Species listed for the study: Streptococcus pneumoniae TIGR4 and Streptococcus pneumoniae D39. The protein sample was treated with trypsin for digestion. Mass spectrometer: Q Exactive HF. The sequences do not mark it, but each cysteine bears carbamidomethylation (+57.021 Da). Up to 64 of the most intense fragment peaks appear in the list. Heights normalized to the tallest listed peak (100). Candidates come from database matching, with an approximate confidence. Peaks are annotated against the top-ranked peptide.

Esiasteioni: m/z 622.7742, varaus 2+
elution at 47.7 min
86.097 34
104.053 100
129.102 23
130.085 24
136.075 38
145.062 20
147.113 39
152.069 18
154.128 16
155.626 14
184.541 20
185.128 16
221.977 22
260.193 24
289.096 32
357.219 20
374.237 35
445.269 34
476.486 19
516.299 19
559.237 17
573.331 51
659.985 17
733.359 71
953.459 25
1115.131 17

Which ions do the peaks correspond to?
147.113 y1 | 260.193 y2 | 374.237 y3 | 445.269 y4 | 573.331 y6 | 733.359 y7 | 953.459 y9 | 145.062 b2 | 129.102 y1-H2O | 130.085 y1-NH3 | 357.219 y3-NH3 | 289.096 CGA internal | 86.097 imm. L/I | 104.053 imm. M | 136.075 imm. Y

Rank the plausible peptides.
SGM[+15.9949]GYCGAANLK [99%]

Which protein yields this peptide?
Inosine-5'-monophosphate dehydrogenase (guaB, A0A0H2ZNT2, Streptococcus pneumoniae), residues 446 to 457.

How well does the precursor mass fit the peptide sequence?
By calculation the m/z is 622.7735, which means an error of +1.0 ppm.